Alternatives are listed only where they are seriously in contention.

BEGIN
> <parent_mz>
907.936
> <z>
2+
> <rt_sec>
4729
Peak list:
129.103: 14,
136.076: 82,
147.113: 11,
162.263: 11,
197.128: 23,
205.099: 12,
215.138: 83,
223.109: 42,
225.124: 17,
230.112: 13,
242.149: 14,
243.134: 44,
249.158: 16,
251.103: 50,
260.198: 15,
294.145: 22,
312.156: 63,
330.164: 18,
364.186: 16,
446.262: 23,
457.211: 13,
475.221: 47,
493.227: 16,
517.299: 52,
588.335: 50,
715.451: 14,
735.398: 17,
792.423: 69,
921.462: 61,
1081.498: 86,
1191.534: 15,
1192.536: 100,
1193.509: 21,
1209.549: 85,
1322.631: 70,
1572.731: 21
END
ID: EISYIQC[Carbamidomethyl]EGFAAGELK, high
Mods: carbamidomethylation on C7
Elemental formula: C80H123N19O27S
Monoisotopic mass: 1813.8557 Da
Share of listed intensity explained: 90%
Source protein: Glutamine--fructose-6-phosphate aminotransferase [isomerizing] (glmS, Q8DTY0)
Position in protein: 487-502
Observed mass: 1813.857 Da
Identified fragments: 129.103 (y1-H2O), 136.076 (imm(Y)), 147.113 (y1), 205.099 (int GF), 215.138 (a2), 223.109 (int SY-CO), 225.124 (b2-H2O), 242.149 (int IQ), 243.134 (b2), 251.103 (int SY), 260.198 (y2), 312.156 (b3-H2O), 330.164 (b3), 364.186 (int ISY), 446.262 (y4), 475.221 (b4-H2O), 493.227 (b4), 517.299 (y5), 588.335 (y6), 735.398 (y7), 792.423 (y8), 921.462 (y9), 1081.498 (y10), 1191.534 (y11-H2O), 1192.536 (y11-NH3), 1209.549 (y11), 1322.631 (y12), 1572.731 (y14)

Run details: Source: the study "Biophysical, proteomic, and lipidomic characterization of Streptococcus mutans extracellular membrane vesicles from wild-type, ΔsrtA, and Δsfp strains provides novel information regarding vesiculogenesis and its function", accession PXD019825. Material from Streptococcus mutans serotype C was analysed. Sample details: material: cytoplasmic membrane; medium: Terleckyj defined medium; genotype: sfp deletion. The protease used was trypsin. Source instrument: Q Exactive HF.